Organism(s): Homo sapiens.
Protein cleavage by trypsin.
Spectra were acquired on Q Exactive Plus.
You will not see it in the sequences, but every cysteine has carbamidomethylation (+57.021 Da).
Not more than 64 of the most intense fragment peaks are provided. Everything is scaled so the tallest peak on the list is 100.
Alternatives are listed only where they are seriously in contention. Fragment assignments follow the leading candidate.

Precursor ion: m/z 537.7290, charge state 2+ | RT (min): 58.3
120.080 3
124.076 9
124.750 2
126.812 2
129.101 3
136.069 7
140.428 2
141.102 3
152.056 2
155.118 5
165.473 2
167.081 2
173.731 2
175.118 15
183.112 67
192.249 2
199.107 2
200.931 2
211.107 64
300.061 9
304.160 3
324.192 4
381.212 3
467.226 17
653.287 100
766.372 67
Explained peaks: y1 (175.118), y2 (304.160), y3 (467.226), y5 (653.287), y6 (766.372), b2-H3PO4 (211.107), b3-H3PO4 (324.192), b4-H3PO4 (381.212)
Ranked matches:
1. (ac)-S(ph)VLGEYER [99%]
Molecular formula: C43H68N11O19P
Calculated mass: 1073.4431 Da
Share of listed intensity explained: 68%
From protein: Serine/threonine-protein kinase Nek9 (NEK9, Q8TD19)
Precursor neutral mass: 1073.443 Da
Residues the ladder does not order: S1-V2, G4-E5